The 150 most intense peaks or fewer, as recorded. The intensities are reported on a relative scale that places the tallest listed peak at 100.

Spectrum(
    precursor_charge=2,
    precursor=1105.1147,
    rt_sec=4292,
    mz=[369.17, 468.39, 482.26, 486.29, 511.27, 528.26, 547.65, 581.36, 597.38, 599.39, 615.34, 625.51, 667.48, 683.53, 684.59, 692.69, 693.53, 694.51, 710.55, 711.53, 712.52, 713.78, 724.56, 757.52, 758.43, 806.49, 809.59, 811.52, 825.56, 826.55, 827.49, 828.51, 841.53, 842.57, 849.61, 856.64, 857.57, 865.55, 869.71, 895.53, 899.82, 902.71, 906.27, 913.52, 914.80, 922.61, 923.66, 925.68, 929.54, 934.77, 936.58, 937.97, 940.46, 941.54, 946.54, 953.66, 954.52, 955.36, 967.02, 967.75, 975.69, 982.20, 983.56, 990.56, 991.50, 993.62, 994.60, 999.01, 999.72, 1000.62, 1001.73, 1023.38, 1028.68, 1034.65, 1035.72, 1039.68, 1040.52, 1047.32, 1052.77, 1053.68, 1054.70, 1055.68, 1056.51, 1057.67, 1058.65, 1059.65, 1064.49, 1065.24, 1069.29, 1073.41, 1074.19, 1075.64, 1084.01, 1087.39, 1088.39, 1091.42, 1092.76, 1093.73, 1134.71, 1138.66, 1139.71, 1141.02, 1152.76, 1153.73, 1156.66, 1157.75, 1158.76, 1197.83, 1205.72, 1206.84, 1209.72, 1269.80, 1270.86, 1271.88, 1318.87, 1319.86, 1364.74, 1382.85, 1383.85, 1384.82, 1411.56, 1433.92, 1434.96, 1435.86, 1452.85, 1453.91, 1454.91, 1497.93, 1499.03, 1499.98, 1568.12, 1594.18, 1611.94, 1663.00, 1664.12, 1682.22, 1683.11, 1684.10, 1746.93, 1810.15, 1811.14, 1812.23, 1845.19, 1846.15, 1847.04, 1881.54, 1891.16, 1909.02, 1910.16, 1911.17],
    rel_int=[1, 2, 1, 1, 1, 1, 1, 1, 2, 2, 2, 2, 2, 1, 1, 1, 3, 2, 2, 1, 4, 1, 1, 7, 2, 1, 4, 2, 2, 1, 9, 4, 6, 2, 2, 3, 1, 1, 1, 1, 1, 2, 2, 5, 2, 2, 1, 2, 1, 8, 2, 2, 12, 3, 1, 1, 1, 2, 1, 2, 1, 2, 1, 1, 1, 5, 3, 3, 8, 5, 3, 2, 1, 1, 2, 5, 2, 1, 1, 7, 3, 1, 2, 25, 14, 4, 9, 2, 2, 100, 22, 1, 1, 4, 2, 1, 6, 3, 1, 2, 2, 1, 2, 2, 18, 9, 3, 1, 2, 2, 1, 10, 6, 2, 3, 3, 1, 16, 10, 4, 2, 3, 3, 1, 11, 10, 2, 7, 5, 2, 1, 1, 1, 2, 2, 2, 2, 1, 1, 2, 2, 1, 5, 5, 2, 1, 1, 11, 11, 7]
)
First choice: VIEGEALDLIVGSRPLM[Oxidation]VPGK (secure, 99%)
Monoisotopic mass: 2208.2188 Da
Precursor error: -1.8 ppm
Intensity explained: 44%
Backbone bonds with an ion: 14 of 20
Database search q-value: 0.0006
Protein match: M18 family aminopeptidase (SAMN02745229_02352, A0A1M5ZKM1)
Position in protein: 187-207
Organism: Butyrivibrio fibrisolvens
Observed mass: 2208.215 Da
Explained peaks: [(757.52, "y7"), (913.52, "y8"), (1000.62, "y9"), (1057.67, "y10"), (1156.66, "y11"), (1269.80, "y12"), (1382.85, "y13"), (1497.93, "y14"), (841.53, "y16²⁺"), (934.77, "y18²⁺"), (999.01, "y19²⁺"), (599.39, "b6"), (712.52, "b7"), (827.49, "b8"), (940.46, "b9"), (1053.68, "b10"), (1452.85, "b14"), (1810.15, "b17"), (1909.02, "b18"), (1039.68, "y10-H2O"), (1664.12, "y16-H2O"), (809.59, "b8-H2O"), (922.61, "b9-H2O"), (1434.96, "b14-H2O"), (758.43, "y7 isotope"), (828.51, "b8 isotope"), (923.66, "b9-H2O isotope"), (941.54, "b9 isotope"), (1001.73, "y9 isotope"), (1040.52, "y10-H2O isotope"), (1054.70, "b10 isotope"), (1058.65, "y10 isotope"), (1157.75, "y11 isotope"), (1270.86, "y12 isotope"), (1383.85, "y13 isotope"), (1453.91, "b14 isotope"), (1499.03, "y14 isotope"), (1811.14, "b17 isotope"), (1910.16, "b18 isotope")]

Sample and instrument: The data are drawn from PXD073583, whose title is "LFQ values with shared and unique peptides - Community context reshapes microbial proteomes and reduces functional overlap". Recorded for this sample: medium: YCFA medium. Proteins were subjected to digestion with trypsin. The technique used to fragment the peptides was CID. MS2 resolution: low (0.5 m/z tolerance).